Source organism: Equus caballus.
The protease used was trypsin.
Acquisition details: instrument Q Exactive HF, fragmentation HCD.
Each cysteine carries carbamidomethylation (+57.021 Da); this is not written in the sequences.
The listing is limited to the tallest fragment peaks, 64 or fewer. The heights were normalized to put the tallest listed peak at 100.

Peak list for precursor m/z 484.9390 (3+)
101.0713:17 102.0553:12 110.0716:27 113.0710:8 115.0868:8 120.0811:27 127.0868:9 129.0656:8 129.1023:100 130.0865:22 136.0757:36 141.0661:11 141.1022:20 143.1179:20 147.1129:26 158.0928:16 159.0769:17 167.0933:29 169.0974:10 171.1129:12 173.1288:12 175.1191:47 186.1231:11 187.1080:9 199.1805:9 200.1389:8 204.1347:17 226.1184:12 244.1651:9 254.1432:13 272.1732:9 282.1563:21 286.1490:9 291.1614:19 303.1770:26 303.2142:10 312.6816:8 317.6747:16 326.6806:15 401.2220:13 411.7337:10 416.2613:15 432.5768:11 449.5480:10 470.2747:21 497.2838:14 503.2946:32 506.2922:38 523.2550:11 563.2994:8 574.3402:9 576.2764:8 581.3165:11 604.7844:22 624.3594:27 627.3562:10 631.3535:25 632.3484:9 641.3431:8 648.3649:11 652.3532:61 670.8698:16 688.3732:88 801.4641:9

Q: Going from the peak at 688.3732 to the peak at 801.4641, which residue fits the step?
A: With a residue mass of 113.0841, leucine or isoleucine (L/I) matches the gap of 113.0909.

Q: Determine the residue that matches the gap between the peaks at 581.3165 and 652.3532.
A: The gap is 71.0367, which matches alanine (A), residue mass 71.0371.

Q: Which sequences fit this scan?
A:
1. LRHSSALGGASLGAR | almost certain

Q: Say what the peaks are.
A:
H immonium 110.0716
b2-NH3^2 127.0868
y1-NH3 158.0928
y1 175.1191
b5-H2O^2 282.1563
y3-NH3 286.1490
b5^2 291.1614
y3 303.1770
b6-H2O^2 317.6747
b6^2 326.6806
b8^2 411.7337
y4 416.2613
y5 503.2946
b5 581.3165
a6 624.3594
y7 631.3535
b6 652.3532
y8 688.3732
y9 801.4641

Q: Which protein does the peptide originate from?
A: N-acetyl-D-glucosamine kinase (NAGK, A0A3Q2HGK0), residues 422 to 436.

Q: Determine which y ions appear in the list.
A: y1, y3, y4, y5, y7, y8 and y9.

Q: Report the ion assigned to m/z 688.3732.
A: The peak at m/z 688.3732 is assigned to y8, which represents the last 8 residues (GGASLGAR), charge 1+.

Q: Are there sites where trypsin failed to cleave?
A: 1 found, after R2.